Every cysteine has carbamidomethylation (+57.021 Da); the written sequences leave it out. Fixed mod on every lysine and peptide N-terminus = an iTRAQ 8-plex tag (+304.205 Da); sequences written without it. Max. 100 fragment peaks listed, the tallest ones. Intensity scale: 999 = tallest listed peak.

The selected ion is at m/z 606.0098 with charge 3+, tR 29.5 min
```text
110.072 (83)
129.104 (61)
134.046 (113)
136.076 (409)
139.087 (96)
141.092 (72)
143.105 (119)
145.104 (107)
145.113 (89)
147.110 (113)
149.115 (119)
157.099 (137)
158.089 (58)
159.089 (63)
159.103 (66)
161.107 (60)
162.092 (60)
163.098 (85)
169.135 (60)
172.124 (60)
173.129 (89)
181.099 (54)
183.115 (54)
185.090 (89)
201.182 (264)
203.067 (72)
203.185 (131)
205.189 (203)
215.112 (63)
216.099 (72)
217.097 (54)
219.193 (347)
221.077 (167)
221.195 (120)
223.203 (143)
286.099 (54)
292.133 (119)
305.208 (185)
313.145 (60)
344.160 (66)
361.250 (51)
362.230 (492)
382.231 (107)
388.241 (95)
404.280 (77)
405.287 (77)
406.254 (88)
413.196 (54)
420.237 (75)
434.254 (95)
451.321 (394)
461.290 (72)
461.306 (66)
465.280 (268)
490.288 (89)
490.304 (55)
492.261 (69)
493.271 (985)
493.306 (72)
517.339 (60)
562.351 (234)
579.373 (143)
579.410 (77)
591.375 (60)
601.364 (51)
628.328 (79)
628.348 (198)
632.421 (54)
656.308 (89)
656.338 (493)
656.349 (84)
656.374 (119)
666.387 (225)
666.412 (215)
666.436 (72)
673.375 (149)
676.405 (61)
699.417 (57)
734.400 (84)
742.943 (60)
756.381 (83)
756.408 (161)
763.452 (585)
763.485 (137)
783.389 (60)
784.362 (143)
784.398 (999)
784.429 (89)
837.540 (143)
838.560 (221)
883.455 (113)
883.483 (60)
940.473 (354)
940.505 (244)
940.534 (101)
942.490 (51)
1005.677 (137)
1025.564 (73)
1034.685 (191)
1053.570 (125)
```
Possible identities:
1. GMYQVGLPSQK: 0.99
Mods: only the fixed ones
Formula: C67[13C]14H134N20[15N]2O22S
Matched intensity: 45%
Bond coverage: 10 of 10
Protein: UDP-N-acetylglucosamine pyrophosphorylase 1 like 1 (UAP1L1, A0ABI7Z7D8)
Location: 126-136
Measured neutral mass: 1815.008 Da
Fragment matches: imm. Y at 136.076, int(PS) at 185.090, tag ion at 305.208, b1 at 362.230, y4 2+ at 382.231, y1 at 451.321, a2 at 465.280, b2 at 493.271, y2-NH3 at 562.351, y2 at 579.373, a3 at 628.348, b3 at 656.338, y3 at 666.412, y4 at 763.452, b4 at 784.398, b5 at 883.455, b6 at 940.473, a7 at 1025.564, b7 at 1053.570

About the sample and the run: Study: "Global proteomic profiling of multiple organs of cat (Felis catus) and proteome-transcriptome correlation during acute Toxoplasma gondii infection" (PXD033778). Sample organism: Felis catus. For digestion, trypsin was used. Data acquired on TripleTOF 5600.